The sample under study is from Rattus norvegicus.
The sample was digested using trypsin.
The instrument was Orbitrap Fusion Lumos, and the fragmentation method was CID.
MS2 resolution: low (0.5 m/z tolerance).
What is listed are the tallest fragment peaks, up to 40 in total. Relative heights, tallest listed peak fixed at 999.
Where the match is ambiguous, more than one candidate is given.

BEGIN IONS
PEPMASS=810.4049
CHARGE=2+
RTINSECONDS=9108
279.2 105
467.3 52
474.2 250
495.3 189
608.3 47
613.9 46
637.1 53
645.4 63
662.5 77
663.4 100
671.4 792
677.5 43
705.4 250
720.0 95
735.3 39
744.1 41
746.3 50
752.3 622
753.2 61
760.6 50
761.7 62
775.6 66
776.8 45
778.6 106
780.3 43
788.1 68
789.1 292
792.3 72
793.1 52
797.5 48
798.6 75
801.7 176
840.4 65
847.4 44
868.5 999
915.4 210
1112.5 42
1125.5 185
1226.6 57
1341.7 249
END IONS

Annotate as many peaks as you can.
868.5 is b6, 671.4 is b10++, 752.3 is y6, 705.4 is b5, 1341.7 is b10, 915.4 is y7, 495.3 is b3, 1125.5 is y9, 801.7 is prec-H2O++, 279.2 is y2, 720.0 is b11++, 840.4 is a6, 753.2 is y6 iso1, 1226.6 is b9, 467.3 is a3, 613.9 is b9++, 677.5 is a5, 1112.5 is b8, 735.3 is y6-NH3

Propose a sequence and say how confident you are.
[TMT6plex]-AGHPLYPFNDPY 99%

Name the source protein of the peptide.
Aldo-keto reductase family 1 member A1 (Akr1a1, P51635), residues 314 to 325.

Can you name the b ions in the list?
b3, b5, b6, b8, b9, b10 and b11.

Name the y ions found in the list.
y2, y6, y7 and y9.

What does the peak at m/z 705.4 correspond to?
That's b5 at m/z 705.4, in other words the first 5 residues (AGHPL), charge 1+.